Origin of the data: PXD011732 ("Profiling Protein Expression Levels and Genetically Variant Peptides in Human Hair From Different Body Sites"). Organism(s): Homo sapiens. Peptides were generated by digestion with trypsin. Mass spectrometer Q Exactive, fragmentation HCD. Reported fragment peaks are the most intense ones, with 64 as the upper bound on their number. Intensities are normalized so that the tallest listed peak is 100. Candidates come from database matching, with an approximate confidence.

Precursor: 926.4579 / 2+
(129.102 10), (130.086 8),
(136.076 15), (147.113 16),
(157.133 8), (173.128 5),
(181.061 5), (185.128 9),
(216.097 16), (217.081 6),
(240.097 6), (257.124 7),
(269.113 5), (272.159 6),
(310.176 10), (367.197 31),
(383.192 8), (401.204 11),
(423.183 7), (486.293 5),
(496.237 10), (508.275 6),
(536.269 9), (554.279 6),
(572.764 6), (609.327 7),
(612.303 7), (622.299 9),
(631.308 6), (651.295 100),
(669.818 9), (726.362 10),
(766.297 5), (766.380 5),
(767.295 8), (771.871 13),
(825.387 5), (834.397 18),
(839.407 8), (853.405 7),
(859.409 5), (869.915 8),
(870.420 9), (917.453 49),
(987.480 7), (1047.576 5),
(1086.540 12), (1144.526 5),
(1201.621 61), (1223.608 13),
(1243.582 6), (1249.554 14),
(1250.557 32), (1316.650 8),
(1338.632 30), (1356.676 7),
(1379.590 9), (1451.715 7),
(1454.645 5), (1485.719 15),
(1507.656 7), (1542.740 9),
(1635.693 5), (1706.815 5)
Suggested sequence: no peptide assigned
Measured neutral mass: 1850.901 Da